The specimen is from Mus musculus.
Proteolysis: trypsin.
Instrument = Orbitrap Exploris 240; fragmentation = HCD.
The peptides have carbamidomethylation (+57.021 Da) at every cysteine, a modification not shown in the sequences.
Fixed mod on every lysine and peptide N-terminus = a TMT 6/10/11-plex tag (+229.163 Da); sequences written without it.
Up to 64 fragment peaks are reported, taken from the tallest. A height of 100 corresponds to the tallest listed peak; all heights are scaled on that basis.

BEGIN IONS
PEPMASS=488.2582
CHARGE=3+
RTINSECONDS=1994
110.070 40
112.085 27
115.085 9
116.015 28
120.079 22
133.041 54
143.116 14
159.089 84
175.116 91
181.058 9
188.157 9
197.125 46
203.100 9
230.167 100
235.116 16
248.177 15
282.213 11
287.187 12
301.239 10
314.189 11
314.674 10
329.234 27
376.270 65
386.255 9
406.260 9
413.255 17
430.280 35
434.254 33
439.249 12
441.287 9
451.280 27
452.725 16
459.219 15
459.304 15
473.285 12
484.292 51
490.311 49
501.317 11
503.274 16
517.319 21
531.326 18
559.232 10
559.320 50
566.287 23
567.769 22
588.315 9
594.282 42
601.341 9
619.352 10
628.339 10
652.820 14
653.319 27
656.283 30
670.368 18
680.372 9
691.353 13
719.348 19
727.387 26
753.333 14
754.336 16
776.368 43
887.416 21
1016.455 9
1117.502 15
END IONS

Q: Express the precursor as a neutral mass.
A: Subtract 1.00728 from the m/z and multiply the result by 3: 1461.753 Da.

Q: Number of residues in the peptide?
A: Peptide length = 10 residues.

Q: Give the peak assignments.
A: [(175.116, "y1"), (501.317, "y4"), (452.725, "y7²⁺"), (567.769, "y9²⁺"), (329.234, "b1"), (430.280, "b2"), (559.320, "b3"), (719.348, "b4"), (776.368, "b5"), (314.189, "y2-NH3"), (413.255, "y3-NH3"), (484.292, "y4-NH3"), (670.368, "y5-NH3"), (727.387, "y6-NH3"), (887.416, "y7-NH3"), (1016.455, "y8-NH3"), (1117.502, "y9-NH3"), (301.239, "a1"), (531.326, "a3"), (691.353, "a4"), (112.085, "Imm-R-NH3"), (133.041, "Imm-C(cam)"), (159.089, "Imm-W"), (230.167, "tag ion")]

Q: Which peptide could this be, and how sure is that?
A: VTECGWAVRR
Posterior probability: 0.99
Probable second peptide in the scan: GFCLPPHCSR [z=3] - b2 434.254, y4 559.232, b3 594.282, y5 656.283, y6 753.333